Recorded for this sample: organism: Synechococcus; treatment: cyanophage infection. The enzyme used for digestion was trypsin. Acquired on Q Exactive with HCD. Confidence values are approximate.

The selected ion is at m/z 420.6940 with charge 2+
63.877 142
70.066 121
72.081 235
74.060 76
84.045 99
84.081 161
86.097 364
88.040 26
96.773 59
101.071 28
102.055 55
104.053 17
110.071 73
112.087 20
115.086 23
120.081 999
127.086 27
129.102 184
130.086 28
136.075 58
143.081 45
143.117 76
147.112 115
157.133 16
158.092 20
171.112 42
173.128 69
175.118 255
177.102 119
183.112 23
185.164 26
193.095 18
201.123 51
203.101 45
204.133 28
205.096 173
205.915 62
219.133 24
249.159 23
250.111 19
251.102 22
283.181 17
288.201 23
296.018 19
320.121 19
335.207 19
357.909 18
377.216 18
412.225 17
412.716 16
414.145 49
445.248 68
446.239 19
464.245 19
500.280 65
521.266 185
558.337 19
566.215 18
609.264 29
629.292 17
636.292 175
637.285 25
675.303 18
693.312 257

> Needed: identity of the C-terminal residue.
Arginine [R].

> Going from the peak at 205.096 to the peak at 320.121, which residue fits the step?
A difference of 115.025 is observed; it matches aspartate (D), residue mass 115.027.

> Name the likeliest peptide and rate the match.
  FGDGSTTR | 99%

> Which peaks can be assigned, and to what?
175.118 → y1
377.216 → y3
464.245 → y4
521.266 → y5
636.292 → y6
693.312 → y7
205.096 → b2
320.121 → b3
158.092 → y1-NH3
446.239 → y4-H2O
675.303 → y7-H2O
177.102 → a2
203.101 → internal-TT
74.060 → T immonium
88.040 → D immonium
112.087 → R-NH3 immonium
120.081 → F immonium

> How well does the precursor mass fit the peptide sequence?
The theoretical value, m/z 420.6959, yields a relative error of -4.6 ppm.

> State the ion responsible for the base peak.
The ion F immonium accounts for m/z 120.081: the immonium ion of phenylalanine.